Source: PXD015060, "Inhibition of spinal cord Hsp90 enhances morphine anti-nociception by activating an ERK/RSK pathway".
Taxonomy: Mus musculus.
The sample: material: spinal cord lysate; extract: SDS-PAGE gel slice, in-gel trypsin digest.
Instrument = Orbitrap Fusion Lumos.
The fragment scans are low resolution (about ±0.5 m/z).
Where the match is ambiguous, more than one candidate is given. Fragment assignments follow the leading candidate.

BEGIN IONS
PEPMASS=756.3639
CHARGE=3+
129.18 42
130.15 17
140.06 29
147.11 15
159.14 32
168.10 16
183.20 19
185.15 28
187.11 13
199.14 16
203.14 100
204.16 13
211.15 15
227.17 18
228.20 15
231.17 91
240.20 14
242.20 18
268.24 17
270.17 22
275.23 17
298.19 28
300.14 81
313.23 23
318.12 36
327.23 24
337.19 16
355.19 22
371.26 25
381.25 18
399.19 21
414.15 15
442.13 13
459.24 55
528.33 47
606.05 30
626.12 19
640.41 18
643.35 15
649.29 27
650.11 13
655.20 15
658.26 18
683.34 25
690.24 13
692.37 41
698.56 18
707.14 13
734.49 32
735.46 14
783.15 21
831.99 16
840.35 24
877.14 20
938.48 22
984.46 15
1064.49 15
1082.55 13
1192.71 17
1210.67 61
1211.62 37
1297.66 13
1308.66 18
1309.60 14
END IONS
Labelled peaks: 147.11 y1 +K, 275.23 y2 +K, 459.24 y4 +PS, 938.48 y8, 1082.55 y10 +GS, 1308.66 y12 +PE, 698.56 y13++ +S, 831.99 y16++ +GPL, 231.17 b2 +TE, 318.12 b3 +S, 129.18 y1-H2O, 528.33 y5-H3PO4, 984.46 y10-H3PO4, 1064.49 y10-H2O, 1210.67 y12-H3PO4, 1297.66 y13-H3PO4, 783.15 y16-H3PO4++, 877.14 y18-H3PO4++, 300.14 b3-H2O, 399.19 b4-H2O, 203.14 a2, 606.05 y12-H3PO4++ or y11++, 1309.60 y12 isotope
Interpretation: TESVTSGPLSPEGSPSKS[+79.9663]PSKK
Chance of being right: 0.95
Not ruled out: none close
Modified residues: phosphorylation on S18
Precursor error: -1.4 ppm
Intensity explained: 49%
Backbone bonds with an ion: 10 of 21
Order not fixed by the main ion series: T1-E2, V4-S6, G7-L9, P11-E12, G13-S14, P15-S18, P19-S20